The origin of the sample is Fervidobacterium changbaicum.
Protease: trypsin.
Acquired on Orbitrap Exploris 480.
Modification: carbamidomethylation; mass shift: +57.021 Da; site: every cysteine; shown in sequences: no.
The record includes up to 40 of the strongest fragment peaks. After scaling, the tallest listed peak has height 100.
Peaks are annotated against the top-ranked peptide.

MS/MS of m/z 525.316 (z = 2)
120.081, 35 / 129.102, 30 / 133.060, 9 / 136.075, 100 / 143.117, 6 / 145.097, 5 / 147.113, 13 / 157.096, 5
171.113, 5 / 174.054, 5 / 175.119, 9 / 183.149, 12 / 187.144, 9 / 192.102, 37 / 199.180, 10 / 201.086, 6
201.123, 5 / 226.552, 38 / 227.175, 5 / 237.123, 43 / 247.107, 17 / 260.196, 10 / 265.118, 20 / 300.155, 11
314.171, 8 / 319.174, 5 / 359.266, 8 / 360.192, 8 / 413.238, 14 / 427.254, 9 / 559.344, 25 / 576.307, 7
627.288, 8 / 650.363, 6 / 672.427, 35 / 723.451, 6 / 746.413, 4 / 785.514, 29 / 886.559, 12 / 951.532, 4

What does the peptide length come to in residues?
A total of 9 residues.

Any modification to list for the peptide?
No.

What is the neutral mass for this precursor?
With 1.00728 as the proton mass, (m/z − 1.00728) × 2 = 1048.617 Da.

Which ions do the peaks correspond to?
y1-H2O 129.102
immonium Y 136.075
y1 147.113
internal II-CO 199.180
internal AE 201.086
internal II 227.175
a2 237.123
b2-H2O 247.107
y2 260.196
b2 265.118
internal AEV 300.155
internal IAE 314.171
y3 359.266
b3-H2O 360.192
internal IAEV 413.238
internal IIAE 427.254
y5 559.344
y6 672.427
y7 785.514
y8 886.559

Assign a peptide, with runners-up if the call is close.
YTIIAEVLK [secure]

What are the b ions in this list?
b2.

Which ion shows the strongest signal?
m/z 136.075 is immonium Y: the immonium ion of tyrosine.